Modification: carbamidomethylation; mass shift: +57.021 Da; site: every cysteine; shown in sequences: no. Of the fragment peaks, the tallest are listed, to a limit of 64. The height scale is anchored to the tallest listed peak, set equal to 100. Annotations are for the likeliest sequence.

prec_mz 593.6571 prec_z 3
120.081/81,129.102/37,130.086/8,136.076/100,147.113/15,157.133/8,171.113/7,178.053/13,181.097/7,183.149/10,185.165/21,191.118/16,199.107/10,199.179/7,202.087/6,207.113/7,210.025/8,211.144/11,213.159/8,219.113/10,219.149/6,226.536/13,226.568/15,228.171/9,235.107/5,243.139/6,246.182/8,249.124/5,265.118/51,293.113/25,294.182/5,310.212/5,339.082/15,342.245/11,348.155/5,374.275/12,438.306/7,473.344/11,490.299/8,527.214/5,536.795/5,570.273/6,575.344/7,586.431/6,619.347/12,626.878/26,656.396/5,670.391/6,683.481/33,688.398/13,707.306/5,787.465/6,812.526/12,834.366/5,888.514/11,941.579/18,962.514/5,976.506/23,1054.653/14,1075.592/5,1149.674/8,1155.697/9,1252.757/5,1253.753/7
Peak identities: 120.081 [F immonium] | 129.102 [y1-H2O] | 130.086 [y1-NH3] | 136.076 [Y immonium] | 147.113 [y1] | 171.113 [PT-CO internal] | 181.097 [PT-H2O internal] | 183.149 [PI-CO internal] | 185.165 [IV-CO internal] | 199.107 [PT internal] | 207.113 [FS-CO internal] | 211.144 [PI internal] | 213.159 [IV internal] | 228.171 [y2-H2O] | 235.107 [FS internal] | 246.182 [y2] | 265.118 [a2] | 293.113 [b2] | 310.212 [PIV internal] | 342.245 [y6++] | 374.275 [y3] | 438.306 [PIVK internal] | 473.344 [y4] | 527.214 [b4] | 570.273 [PTLEE internal] | 586.431 [y5] | 626.878 [y11++] | 670.391 [y12++] | 683.481 [y6] | 707.306 [b6-H2O] | 812.526 [y7] | 941.579 [y8] | 1054.653 [y9] | 1155.697 [y10] | 1252.757 [y11] | 1253.753 [y11 13C]
Hits:
  YEFSPTLEEPIVKVK, secure
Theoretical neutral mass: 1777.9502 Da; Matched intensity: 71%; Bonds covered: 13 of 14; Taxon: Fervidobacterium pennivorans; Neutral mass: 1777.949 Da; Order not shown by the fragments: Y1-E2

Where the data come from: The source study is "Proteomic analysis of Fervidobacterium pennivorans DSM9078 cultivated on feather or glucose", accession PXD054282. Biological source: Fervidobacterium pennivorans DSM 9078. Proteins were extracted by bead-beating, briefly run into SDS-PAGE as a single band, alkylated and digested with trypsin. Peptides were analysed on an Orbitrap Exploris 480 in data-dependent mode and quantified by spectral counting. The sample: strain: DSM 9078; genome: CP003260. Proteins were digested with trypsin. Measurements were performed with Orbitrap Exploris 480 as the instrument.